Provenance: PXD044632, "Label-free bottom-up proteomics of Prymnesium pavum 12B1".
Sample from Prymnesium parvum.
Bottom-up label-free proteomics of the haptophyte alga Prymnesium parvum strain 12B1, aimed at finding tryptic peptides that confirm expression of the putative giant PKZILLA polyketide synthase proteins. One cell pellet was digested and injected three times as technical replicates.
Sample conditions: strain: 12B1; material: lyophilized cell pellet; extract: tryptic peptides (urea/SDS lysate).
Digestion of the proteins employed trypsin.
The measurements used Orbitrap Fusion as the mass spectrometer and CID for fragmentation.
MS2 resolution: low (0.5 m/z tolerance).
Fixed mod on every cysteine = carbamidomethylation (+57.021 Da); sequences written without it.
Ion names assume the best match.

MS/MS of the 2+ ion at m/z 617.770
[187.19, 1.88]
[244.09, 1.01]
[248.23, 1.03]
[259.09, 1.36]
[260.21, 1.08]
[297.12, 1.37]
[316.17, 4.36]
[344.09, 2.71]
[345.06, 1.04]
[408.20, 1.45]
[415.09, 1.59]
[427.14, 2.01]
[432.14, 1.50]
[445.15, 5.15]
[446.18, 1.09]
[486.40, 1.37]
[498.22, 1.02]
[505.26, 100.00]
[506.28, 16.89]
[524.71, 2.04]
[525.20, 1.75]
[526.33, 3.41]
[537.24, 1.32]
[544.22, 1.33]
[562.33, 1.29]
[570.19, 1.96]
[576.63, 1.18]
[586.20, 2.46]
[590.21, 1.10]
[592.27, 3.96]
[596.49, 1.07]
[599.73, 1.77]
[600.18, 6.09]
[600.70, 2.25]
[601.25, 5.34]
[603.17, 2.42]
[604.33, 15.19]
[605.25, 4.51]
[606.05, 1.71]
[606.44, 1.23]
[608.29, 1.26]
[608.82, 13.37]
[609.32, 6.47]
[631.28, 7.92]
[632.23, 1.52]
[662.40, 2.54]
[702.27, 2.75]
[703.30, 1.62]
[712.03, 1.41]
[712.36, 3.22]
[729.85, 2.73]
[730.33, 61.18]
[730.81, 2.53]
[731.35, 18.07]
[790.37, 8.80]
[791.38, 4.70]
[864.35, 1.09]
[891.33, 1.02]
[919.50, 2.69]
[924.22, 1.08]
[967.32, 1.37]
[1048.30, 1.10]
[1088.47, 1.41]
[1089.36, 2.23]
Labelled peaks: b3 = 316.17, b4-H2O = 427.14, b4 = 445.15, b4 iso1 = 446.18, y4 = 505.26, y4 iso1 = 506.28, y8²⁺ = 524.71, a5 = 603.17, y5 = 604.33, y5 iso1 = 605.25, prec-H2O²⁺ = 608.82, b5 = 631.28, b5 iso1 = 632.23, a6 = 702.27, b6-H2O = 712.36, b6 = 730.33, y6 = 790.37, y6 iso1 = 791.38, y7 = 919.50
Likeliest peptide: GEEEWVPCTK
Est. probability: 0.99
Modifications: only the fixed ones; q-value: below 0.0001; Protein's organism: Prymnesium parvum